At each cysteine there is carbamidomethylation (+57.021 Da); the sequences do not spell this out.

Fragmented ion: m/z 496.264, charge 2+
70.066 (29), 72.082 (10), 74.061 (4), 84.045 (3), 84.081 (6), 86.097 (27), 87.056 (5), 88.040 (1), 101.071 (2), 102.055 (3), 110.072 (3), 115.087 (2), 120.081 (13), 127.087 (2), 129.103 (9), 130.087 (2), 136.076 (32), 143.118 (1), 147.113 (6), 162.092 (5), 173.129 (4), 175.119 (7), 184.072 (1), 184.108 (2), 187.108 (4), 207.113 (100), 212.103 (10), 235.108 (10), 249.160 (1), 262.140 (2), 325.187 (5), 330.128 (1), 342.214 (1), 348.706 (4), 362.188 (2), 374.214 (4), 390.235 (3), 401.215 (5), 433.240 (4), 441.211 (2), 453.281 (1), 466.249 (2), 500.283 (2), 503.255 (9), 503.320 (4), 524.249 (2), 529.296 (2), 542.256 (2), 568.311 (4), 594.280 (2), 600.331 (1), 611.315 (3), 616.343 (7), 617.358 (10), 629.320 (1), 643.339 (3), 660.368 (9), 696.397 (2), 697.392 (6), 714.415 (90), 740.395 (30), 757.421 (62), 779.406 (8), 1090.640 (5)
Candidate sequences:
1. SFAVSVEPR | 0.85
Mods: none | Chemical formula: C44H70N12O14 | Share of listed intensity explained: 46% | Protein: Periplasmic protein (DP202_22010, A0A330G7D3) | Protein positions: 175-183 | Protein's organism: Enterobacter cloacae
Matched peaks:
70.066  P immonium
72.082  V immonium
84.045  E-H2O immonium
102.055  E immonium
120.081  F immonium
175.119  y1
187.108  internal VS
207.113  a2
235.108  b2
401.215  y3
500.283  y4
740.395  y7-NH3
757.421  y7

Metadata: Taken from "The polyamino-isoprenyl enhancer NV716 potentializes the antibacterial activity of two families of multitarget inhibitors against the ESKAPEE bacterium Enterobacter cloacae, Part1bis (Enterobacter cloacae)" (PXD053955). Species sampled: Enterobacter cloacae. Conditions of this sample: strain: ATCC 23355; material: cell lysate; extract: streptavidin enrichment of click-labelled proteins. Protein cleavage by trypsin. The experiment used Q Exactive Plus as its mass spectrometer. Where isotope peaks gave a fragment's charge, it was converted to its singly charged m/z.